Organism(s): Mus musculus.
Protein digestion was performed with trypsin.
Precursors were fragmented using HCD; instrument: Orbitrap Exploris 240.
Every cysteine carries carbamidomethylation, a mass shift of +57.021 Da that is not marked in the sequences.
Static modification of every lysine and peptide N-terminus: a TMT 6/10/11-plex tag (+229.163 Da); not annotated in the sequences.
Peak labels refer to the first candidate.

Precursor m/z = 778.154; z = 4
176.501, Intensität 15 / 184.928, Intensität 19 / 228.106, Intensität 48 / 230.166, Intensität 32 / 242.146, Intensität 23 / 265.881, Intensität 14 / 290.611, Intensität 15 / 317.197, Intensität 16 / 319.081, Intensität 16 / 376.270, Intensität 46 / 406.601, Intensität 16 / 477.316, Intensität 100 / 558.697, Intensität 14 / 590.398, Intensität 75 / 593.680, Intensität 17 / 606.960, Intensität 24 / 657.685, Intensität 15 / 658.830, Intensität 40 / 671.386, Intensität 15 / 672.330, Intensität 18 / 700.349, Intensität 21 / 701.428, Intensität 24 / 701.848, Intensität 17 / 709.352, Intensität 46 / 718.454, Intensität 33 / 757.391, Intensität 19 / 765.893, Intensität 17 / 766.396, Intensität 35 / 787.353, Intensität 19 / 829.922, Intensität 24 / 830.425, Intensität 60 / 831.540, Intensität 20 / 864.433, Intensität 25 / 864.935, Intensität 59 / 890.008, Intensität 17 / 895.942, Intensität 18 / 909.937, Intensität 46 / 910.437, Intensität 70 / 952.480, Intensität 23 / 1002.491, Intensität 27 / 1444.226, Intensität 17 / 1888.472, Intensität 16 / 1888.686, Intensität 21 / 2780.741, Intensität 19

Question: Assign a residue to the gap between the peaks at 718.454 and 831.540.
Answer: The interval measures 113.086 and matches leucine or isoleucine (L/I), residue mass 113.084.

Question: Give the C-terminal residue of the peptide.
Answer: Lysine, K.

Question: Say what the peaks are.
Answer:
376.270: y1 +K
477.316: y2 +T
590.398: y3 +I
718.454: y4 +Q
831.540: y5 +L
317.197: b1 +S
672.330: b4 +PEE
787.353: b5 +D
658.830: b8++ +GKD
709.352: b9++ +T
765.893: b10++ +L
829.922: b11++ +Q
909.937: b12++ +C
701.428: y4-NH3
700.349: b9-H2O++
242.146: int(LQ)
230.166: intact tag
910.437: b12++ iso1

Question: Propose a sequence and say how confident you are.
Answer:
- SPEEDGKDTLQCIAEM(+15.99)LQITK	99%